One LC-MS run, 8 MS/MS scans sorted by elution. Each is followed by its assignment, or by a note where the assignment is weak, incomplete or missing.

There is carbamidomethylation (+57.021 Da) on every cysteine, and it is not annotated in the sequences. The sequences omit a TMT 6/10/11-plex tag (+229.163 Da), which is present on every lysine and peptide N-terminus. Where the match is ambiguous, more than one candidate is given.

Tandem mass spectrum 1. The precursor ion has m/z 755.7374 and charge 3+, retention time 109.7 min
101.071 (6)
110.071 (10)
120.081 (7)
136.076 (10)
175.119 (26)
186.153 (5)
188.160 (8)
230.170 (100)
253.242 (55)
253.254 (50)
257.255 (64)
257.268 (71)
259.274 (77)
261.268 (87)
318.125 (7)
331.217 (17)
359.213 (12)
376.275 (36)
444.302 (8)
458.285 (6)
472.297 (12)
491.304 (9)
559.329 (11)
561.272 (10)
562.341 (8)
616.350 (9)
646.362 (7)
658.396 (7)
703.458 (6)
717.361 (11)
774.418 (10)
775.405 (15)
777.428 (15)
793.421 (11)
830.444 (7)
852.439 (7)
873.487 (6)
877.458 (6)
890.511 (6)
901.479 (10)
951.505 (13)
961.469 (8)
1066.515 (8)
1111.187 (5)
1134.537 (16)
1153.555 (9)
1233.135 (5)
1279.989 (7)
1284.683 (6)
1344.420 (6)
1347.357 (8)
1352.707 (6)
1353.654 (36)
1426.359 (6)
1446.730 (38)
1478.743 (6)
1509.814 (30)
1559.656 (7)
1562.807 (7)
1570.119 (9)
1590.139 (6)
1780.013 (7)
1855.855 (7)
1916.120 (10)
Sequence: LESSETNSGLQITNADK, highly likely
Backbone bonds with an ion: 10 of 16
Protein match: Cadherin domain-containing protein (MGAL_10B071364, A0A8B6GGN1)
Protein positions: 645-661
Fragment annotation:
101.071 (6) [immonium Q]
110.071 (10) [?]
120.081 (7) [?]
136.076 (10) [?]
175.119 (26) [?]
186.153 (5) [?]
188.160 (8) [?]
230.170 (100) [intact tag]
253.242 (55) [?]
253.254 (50) [?]
257.255 (64) [?]
257.268 (71) [?]
259.274 (77) [?]
261.268 (87) [?]
318.125 (7) [?]
331.217 (17) [?]
359.213 (12) [?]
376.275 (36) [y(1)]
444.302 (8) [a(2)]
458.285 (6) [?]
472.297 (12) [b(2)]
491.304 (9) [y(2)]
559.329 (11) [b(3)]
561.272 (10) [?]
562.341 (8) [y(3)]
616.350 (9) [?]
646.362 (7) [b(4)]
658.396 (7) [?]
703.458 (6) [?]
717.361 (11) [?]
774.418 (10) [?]
775.405 (15) [b(5)]
777.428 (15) [y(5)]
793.421 (11) [?]
830.444 (7) [?]
852.439 (7) [?]
873.487 (6) [y(6)-NH3]
877.458 (6) [?]
890.511 (6) [y(6)]
901.479 (10) [?]
951.505 (13) [?]
961.469 (8) [?]
1066.515 (8) [?]
1111.187 (5) [?]
1134.537 (16) [b(9)]
1153.555 (9) [?]
1233.135 (5) [?]
1279.989 (7) [?]
1284.683 (6) [?]
1344.420 (6) [?]
1347.357 (8) [?]
1352.707 (6) [?]
1353.654 (36) [?]
1426.359 (6) [?]
1446.730 (38) [?]
1478.743 (6) [?]
1509.814 (30) [?]
1559.656 (7) [?]
1562.807 (7) [?]
1570.119 (9) [?]
1590.139 (6) [?]
1780.013 (7) [?]
1855.855 (7) [?]
1916.120 (10) [?]
Likely also present: ESDVGIALYCR (2+), giving y(1) 175.119, b(3) 561.272, b(5) 717.361, b(6) 830.444, y(7) 852.439, b(7) 901.479, y(8) 951.505

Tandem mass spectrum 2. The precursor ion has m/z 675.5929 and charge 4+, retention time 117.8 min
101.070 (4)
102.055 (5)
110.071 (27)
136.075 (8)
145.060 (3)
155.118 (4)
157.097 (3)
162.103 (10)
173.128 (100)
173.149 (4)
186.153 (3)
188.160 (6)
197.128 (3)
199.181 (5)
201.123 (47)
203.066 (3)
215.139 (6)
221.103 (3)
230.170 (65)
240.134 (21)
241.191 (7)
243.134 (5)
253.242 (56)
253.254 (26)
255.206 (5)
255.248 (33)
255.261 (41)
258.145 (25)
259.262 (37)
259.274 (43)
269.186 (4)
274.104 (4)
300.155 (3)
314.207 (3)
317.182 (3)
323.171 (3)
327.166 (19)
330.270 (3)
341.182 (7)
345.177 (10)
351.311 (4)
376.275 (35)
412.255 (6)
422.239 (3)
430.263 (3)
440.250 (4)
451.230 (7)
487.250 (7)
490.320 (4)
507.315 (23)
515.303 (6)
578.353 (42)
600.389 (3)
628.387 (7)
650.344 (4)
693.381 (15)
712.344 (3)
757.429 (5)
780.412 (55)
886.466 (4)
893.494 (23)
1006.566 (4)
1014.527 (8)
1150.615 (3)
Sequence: VEGLEEQHLENYIEHCNK, highly likely
Backbone bonds with an ion: 8 of 17
Protein match: Uncharacterized protein (MGAL_10B013485, A0A8B6CLT7)
Protein positions: 113-130
Fragment annotation:
101.070 (4) [immonium Q]
102.055 (5) [immonium E]
110.071 (27) [immonium H]
136.075 (8) [immonium Y]
145.060 (3) [?]
155.118 (4) [?]
157.097 (3) [?]
162.103 (10) [?]
173.128 (100) [?]
173.149 (4) [?]
186.153 (3) [?]
188.160 (6) [?]
197.128 (3) [?]
199.181 (5) [?]
201.123 (47) [?]
203.066 (3) [?]
215.139 (6) [?]
221.103 (3) [?]
230.170 (65) [intact tag]
240.134 (21) [?]
241.191 (7) [?]
243.134 (5) [?]
253.242 (56) [?]
253.254 (26) [?]
255.206 (5) [?]
255.248 (33) [?]
255.261 (41) [?]
258.145 (25) [?]
259.262 (37) [?]
259.274 (43) [?]
269.186 (4) [?]
274.104 (4) [?]
300.155 (3) [?]
314.207 (3) [?]
317.182 (3) [?]
323.171 (3) [?]
327.166 (19) [?]
330.270 (3) [?]
341.182 (7) [?]
345.177 (10) [?]
351.311 (4) [?]
376.275 (35) [y(1)]
412.255 (6) [?]
422.239 (3) [?]
430.263 (3) [?]
440.250 (4) [?]
451.230 (7) [?]
487.250 (7) [?]
490.320 (4) [y(2)]
507.315 (23) [?]
515.303 (6) [b(3)]
578.353 (42) [?]
600.389 (3) [a(4)]
628.387 (7) [b(4)]
650.344 (4) [y(3)]
693.381 (15) [?]
712.344 (3) [?]
757.429 (5) [b(5)]
780.412 (55) [?]
886.466 (4) [b(6)]
893.494 (23) [?]
1006.566 (4) [?]
1014.527 (8) [b(7)]
1150.615 (3) [?]

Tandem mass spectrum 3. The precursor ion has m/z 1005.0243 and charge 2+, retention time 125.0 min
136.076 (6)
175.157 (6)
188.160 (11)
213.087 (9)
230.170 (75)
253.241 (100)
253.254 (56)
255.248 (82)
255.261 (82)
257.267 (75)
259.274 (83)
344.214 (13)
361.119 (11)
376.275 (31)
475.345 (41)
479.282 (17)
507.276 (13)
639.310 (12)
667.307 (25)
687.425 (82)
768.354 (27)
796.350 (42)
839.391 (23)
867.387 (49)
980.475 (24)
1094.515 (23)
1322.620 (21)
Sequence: GGYCEAINLDPDVK, almost certain
Backbone bonds with an ion: 10 of 13
Protein match: alanine transaminase (MGAL_10B083291, A0A8B6CBI6)
Protein positions: 337-350
Fragment annotation:
136.076 (6) [immonium Y]
175.157 (6) [?]
188.160 (11) [?]
213.087 (9) [?]
230.170 (75) [intact tag]
253.241 (100) [?]
253.254 (56) [?]
255.248 (82) [?]
255.261 (82) [?]
257.267 (75) [?]
259.274 (83) [?]
344.214 (13) [b(2)]
361.119 (11) [int CEA]
376.275 (31) [y(1)]
475.345 (41) [y(2)]
479.282 (17) [a(3)]
507.276 (13) [b(3)]
639.310 (12) [a(4)]
667.307 (25) [b(4)]
687.425 (82) [y(4)]
768.354 (27) [a(5)]
796.350 (42) [b(5)]
839.391 (23) [a(6)]
867.387 (49) [b(6)]
980.475 (24) [b(7)]
1094.515 (23) [b(8)]
1322.620 (21) [b(10)]

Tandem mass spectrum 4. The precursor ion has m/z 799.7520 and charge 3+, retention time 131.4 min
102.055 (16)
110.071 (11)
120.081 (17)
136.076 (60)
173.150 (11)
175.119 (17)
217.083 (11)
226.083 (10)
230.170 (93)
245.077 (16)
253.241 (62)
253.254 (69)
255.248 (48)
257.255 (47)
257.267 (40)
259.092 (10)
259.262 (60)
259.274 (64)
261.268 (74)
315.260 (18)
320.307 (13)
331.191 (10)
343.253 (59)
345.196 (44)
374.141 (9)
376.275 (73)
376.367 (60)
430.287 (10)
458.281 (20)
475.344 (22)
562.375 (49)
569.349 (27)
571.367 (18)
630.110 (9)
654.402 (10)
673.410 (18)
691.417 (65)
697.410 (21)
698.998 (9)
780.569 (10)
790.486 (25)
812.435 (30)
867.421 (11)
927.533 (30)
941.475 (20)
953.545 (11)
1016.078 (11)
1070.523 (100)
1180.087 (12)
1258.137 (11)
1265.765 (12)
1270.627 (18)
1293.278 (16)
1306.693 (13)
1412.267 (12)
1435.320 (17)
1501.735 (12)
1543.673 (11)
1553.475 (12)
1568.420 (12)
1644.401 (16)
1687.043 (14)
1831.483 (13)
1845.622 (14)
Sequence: IPEQDEEISSSYVESVK, almost certain
Backbone bonds with an ion: 13 of 16
Protein match: Reticulon-like protein (MGAL_10B026016, A0A8B6EDQ1)
Protein positions: 27-43
Fragment annotation:
102.055 (16) [immonium E]
110.071 (11) [?]
120.081 (17) [?]
136.076 (60) [immonium Y]
173.150 (11) [?]
175.119 (17) [?]
217.083 (11) [?]
226.083 (10) [?]
230.170 (93) [intact tag]
245.077 (16) [?]
253.241 (62) [?]
253.254 (69) [?]
255.248 (48) [?]
257.255 (47) [?]
257.267 (40) [?]
259.092 (10) [?]
259.262 (60) [?]
259.274 (64) [?]
261.268 (74) [?]
315.260 (18) [a(1)]
320.307 (13) [?]
331.191 (10) [?]
343.253 (59) [b(1)]
345.196 (44) [?]
374.141 (9) [?]
376.275 (73) [y(1)]
376.367 (60) [?]
430.287 (10) [?]
458.281 (20) [?]
475.344 (22) [y(2)]
562.375 (49) [y(3)]
569.349 (27) [b(3)]
571.367 (18) [?]
630.110 (9) [?]
654.402 (10) [?]
673.410 (18) [y(4)-H2O]
691.417 (65) [y(4)]
697.410 (21) [b(4)]
698.998 (9) [?]
780.569 (10) [?]
790.486 (25) [y(5)]
812.435 (30) [b(5)]
867.421 (11) [?]
927.533 (30) [?]
941.475 (20) [b(6)]
953.545 (11) [y(6)]
1016.078 (11) [?]
1070.523 (100) [b(7)]
1180.087 (12) [?]
1258.137 (11) [?]
1265.765 (12) [?]
1270.627 (18) [b(9)]
1293.278 (16) [?]
1306.693 (13) [?]
1412.267 (12) [?]
1435.320 (17) [?]
1501.735 (12) [?]
1543.673 (11) [?]
1553.475 (12) [?]
1568.420 (12) [?]
1644.401 (16) [?]
1687.043 (14) [?]
1831.483 (13) [?]
1845.622 (14) [?]

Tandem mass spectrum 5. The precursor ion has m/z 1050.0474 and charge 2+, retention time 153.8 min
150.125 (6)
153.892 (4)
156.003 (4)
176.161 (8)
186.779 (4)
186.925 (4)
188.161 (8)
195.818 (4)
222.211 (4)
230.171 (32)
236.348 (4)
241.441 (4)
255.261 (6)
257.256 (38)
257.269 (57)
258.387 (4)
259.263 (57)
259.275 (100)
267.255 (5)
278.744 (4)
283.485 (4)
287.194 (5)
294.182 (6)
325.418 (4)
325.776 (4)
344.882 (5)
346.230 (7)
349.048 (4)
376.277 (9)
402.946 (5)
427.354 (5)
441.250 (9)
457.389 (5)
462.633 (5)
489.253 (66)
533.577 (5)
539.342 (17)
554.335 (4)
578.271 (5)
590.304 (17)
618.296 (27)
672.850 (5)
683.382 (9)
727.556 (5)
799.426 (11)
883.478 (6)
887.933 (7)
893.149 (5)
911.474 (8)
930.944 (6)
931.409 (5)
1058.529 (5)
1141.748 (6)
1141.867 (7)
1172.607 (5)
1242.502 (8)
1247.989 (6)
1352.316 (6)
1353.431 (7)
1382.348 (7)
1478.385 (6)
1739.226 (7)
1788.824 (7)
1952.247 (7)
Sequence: GSDEPPVFLEMEYK, almost certain
Backbone bonds with an ion: 7 of 13
Protein match: Cytosol aminopeptidase (MGAL_10B092340A, A0A8B6DRY9)
Protein positions: 276-289
Fragment annotation:
150.125 (6) [?]
153.892 (4) [?]
156.003 (4) [?]
176.161 (8) [?]
186.779 (4) [?]
186.925 (4) [?]
188.161 (8) [?]
195.818 (4) [?]
222.211 (4) [?]
230.171 (32) [intact tag]
236.348 (4) [?]
241.441 (4) [?]
255.261 (6) [?]
257.256 (38) [?]
257.269 (57) [?]
258.387 (4) [?]
259.263 (57) [?]
259.275 (100) [?]
267.255 (5) [?]
278.744 (4) [?]
283.485 (4) [?]
287.194 (5) [b(1)]
294.182 (6) [int PPV]
325.418 (4) [?]
325.776 (4) [?]
344.882 (5) [?]
346.230 (7) [a(2)]
349.048 (4) [?]
376.277 (9) [y(1)]
402.946 (5) [?]
427.354 (5) [?]
441.250 (9) [int PPVF]
457.389 (5) [?]
462.633 (5) [?]
489.253 (66) [b(3)]
533.577 (5) [?]
539.342 (17) [y(2)]
554.335 (4) [int PPVFL]
578.271 (5) [?]
590.304 (17) [a(4)]
618.296 (27) [b(4)]
672.850 (5) [?]
683.382 (9) [int PPVFLE]
727.556 (5) [?]
799.426 (11) [y(4)]
883.478 (6) [a(7)]
887.933 (7) [?]
893.149 (5) [?]
911.474 (8) [b(7)]
930.944 (6) [?]
931.409 (5) [?]
1058.529 (5) [?]
1141.748 (6) [?]
1141.867 (7) [?]
1172.607 (5) [?]
1242.502 (8) [?]
1247.989 (6) [?]
1352.316 (6) [?]
1353.431 (7) [?]
1382.348 (7) [?]
1478.385 (6) [?]
1739.226 (7) [?]
1788.824 (7) [?]
1952.247 (7) [?]

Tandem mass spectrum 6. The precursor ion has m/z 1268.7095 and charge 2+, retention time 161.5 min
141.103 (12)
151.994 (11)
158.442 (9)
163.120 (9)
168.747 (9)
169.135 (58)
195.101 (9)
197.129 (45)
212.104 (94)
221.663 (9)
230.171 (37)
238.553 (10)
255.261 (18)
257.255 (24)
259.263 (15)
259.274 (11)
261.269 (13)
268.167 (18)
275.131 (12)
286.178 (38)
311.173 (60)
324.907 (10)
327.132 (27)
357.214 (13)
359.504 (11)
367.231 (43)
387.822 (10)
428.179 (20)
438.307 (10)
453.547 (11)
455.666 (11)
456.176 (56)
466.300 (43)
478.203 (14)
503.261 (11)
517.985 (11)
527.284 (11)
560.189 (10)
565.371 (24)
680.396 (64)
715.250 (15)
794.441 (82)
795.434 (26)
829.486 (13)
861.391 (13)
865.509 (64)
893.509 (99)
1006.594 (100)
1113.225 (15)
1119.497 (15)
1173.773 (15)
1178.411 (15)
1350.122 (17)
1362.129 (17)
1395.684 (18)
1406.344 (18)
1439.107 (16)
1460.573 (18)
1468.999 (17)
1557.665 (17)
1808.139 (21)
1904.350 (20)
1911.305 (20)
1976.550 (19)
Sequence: HVVDNVIPDNEIPNVVPVAPVA, highly likely
Backbone bonds with an ion: 9 of 21
Protein match: Uncharacterized protein (MGAL_10B049627, A0A8B6C2K6)
Protein positions: 326-347
Fragment annotation:
141.103 (12) [?]
151.994 (11) [?]
158.442 (9) [?]
163.120 (9) [?]
168.747 (9) [?]
169.135 (58) [?]
195.101 (9) [?]
197.129 (45) [?]
212.104 (94) [?]
221.663 (9) [?]
230.171 (37) [intact tag]
238.553 (10) [?]
255.261 (18) [?]
257.255 (24) [?]
259.263 (15) [?]
259.274 (11) [?]
261.269 (13) [?]
268.167 (18) [y(3)-H2O]
275.131 (12) [?]
286.178 (38) [y(3)]
311.173 (60) [int PNV]
324.907 (10) [?]
327.132 (27) [int PDN]
357.214 (13) [y(4)]
359.504 (11) [?]
367.231 (43) [b(1)]
387.822 (10) [?]
428.179 (20) [?]
438.307 (10) [a(2)]
453.547 (11) [?]
455.666 (11) [?]
456.176 (56) [int PDNE]
466.300 (43) [b(2)]
478.203 (14) [?]
503.261 (11) [?]
517.985 (11) [?]
527.284 (11) [?]
560.189 (10) [?]
565.371 (24) [b(3)]
680.396 (64) [b(4)]
715.250 (15) [?]
794.441 (82) [b(5)]
795.434 (26) [?]
829.486 (13) [?]
861.391 (13) [?]
865.509 (64) [a(6)]
893.509 (99) [b(6)]
1006.594 (100) [b(7)]
1113.225 (15) [?]
1119.497 (15) [?]
1173.773 (15) [?]
1178.411 (15) [?]
1350.122 (17) [?]
1362.129 (17) [?]
1395.684 (18) [?]
1406.344 (18) [?]
1439.107 (16) [?]
1460.573 (18) [?]
1468.999 (17) [?]
1557.665 (17) [?]
1808.139 (21) [?]
1904.350 (20) [?]
1911.305 (20) [?]
1976.550 (19) [?]

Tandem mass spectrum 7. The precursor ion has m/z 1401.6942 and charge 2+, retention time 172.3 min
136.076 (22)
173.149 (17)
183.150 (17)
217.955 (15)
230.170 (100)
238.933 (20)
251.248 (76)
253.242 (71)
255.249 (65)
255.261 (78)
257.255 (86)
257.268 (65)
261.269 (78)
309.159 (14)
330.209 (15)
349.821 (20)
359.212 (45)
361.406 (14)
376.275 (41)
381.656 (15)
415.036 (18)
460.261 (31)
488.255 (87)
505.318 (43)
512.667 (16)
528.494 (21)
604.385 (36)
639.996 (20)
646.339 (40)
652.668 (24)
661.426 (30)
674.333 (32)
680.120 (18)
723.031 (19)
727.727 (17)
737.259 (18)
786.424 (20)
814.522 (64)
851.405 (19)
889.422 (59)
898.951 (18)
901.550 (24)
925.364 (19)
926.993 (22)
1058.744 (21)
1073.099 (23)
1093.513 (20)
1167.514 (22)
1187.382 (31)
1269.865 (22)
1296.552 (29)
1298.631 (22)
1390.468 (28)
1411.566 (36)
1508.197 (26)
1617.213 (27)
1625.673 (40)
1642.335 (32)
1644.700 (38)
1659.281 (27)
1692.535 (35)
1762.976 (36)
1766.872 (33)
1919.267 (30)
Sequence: EEWTNYDEDVDYLSPIVEK, almost certain
Backbone bonds with an ion: 12 of 18
Protein match: Cytochrome b-c1 complex subunit 7 (MGAL_10B088253, A0A8B6FTK6)
Protein positions: 125-143
Fragment annotation:
136.076 (22) [immonium Y]
173.149 (17) [?]
183.150 (17) [?]
217.955 (15) [?]
230.170 (100) [intact tag]
238.933 (20) [?]
251.248 (76) [?]
253.242 (71) [?]
255.249 (65) [?]
255.261 (78) [?]
257.255 (86) [?]
257.268 (65) [?]
261.269 (78) [?]
309.159 (14) [?]
330.209 (15) [?]
349.821 (20) [?]
359.212 (45) [b(1)]
361.406 (14) [?]
376.275 (41) [y(1)]
381.656 (15) [?]
415.036 (18) [?]
460.261 (31) [a(2)]
488.255 (87) [b(2)]
505.318 (43) [y(2)]
512.667 (16) [?]
528.494 (21) [?]
604.385 (36) [y(3)]
639.996 (20) [?]
646.339 (40) [a(3)]
652.668 (24) [?]
661.426 (30) [?]
674.333 (32) [b(3)]
680.120 (18) [?]
723.031 (19) [?]
727.727 (17) [?]
737.259 (18) [?]
786.424 (20) [?]
814.522 (64) [y(5)]
851.405 (19) [?]
889.422 (59) [b(5)]
898.951 (18) [?]
901.550 (24) [y(6)]
925.364 (19) [?]
926.993 (22) [?]
1058.744 (21) [?]
1073.099 (23) [?]
1093.513 (20) [?]
1167.514 (22) [b(7)]
1187.382 (31) [?]
1269.865 (22) [?]
1296.552 (29) [b(8)]
1298.631 (22) [?]
1390.468 (28) [?]
1411.566 (36) [?]
1508.197 (26) [?]
1617.213 (27) [?]
1625.673 (40) [b(11)]
1642.335 (32) [?]
1644.700 (38) [?]
1659.281 (27) [?]
1692.535 (35) [?]
1762.976 (36) [?]
1766.872 (33) [?]
1919.267 (30) [?]

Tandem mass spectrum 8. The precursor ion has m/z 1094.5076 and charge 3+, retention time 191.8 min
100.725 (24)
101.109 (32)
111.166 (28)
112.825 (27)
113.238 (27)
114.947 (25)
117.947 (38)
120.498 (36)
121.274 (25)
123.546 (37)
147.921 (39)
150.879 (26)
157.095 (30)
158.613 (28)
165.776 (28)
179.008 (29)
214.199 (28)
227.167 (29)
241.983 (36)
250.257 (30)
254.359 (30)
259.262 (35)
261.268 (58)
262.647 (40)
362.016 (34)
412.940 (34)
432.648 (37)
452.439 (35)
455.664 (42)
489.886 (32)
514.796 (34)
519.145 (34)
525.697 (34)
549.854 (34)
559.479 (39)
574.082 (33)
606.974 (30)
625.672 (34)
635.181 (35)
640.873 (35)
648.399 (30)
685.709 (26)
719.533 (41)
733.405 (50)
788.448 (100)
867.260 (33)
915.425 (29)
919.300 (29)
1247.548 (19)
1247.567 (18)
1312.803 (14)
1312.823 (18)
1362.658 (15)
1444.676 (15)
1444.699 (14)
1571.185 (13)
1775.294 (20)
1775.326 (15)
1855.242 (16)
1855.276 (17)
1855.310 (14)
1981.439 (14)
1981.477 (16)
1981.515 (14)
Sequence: LFDQWEDNDEDELEEDELPEWK, about even
Fragment annotation:
100.725 (24) [?]
101.109 (32) [?]
111.166 (28) [?]
112.825 (27) [?]
113.238 (27) [?]
114.947 (25) [?]
117.947 (38) [?]
120.498 (36) [?]
121.274 (25) [?]
123.546 (37) [?]
147.921 (39) [?]
150.879 (26) [?]
157.095 (30) [?]
158.613 (28) [?]
165.776 (28) [?]
179.008 (29) [?]
214.199 (28) [?]
227.167 (29) [?]
241.983 (36) [?]
250.257 (30) [?]
254.359 (30) [?]
259.262 (35) [?]
261.268 (58) [?]
262.647 (40) [?]
362.016 (34) [?]
412.940 (34) [?]
432.648 (37) [?]
452.439 (35) [?]
455.664 (42) [?]
489.886 (32) [?]
514.796 (34) [?]
519.145 (34) [?]
525.697 (34) [?]
549.854 (34) [?]
559.479 (39) [?]
574.082 (33) [?]
606.974 (30) [?]
625.672 (34) [?]
635.181 (35) [?]
640.873 (35) [?]
648.399 (30) [?]
685.709 (26) [?]
719.533 (41) [?]
733.405 (50) [b(4)]
788.448 (100) [y(4)]
867.260 (33) [?]
915.425 (29) [?]
919.300 (29) [?]
1247.548 (19) [?]
1247.567 (18) [?]
1312.803 (14) [?]
1312.823 (18) [?]
1362.658 (15) [?]
1444.676 (15) [?]
1444.699 (14) [?]
1571.185 (13) [?]
1775.294 (20) [?]
1775.326 (15) [?]
1855.242 (16) [?]
1855.276 (17) [?]
1855.310 (14) [?]
1981.439 (14) [?]
1981.477 (16) [?]
1981.515 (14) [?]

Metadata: Origin (species): Mytilus galloprovincialis. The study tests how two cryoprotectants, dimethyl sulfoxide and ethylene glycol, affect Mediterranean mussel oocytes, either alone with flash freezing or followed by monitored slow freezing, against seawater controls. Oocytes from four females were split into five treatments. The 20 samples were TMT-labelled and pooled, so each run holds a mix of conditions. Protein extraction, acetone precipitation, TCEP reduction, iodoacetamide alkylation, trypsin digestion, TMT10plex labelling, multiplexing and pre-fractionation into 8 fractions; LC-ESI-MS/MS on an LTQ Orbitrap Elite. Sample details: material: oocytes; multiplexed conditions: seawater control, DMSO 1.5 M, ethylene glycol 1.5 M, each cryoprotectant with flash freezing or monitored slow freezing; fraction: 3. The digesting enzyme was trypsin. Instrument = LTQ Orbitrap Elite.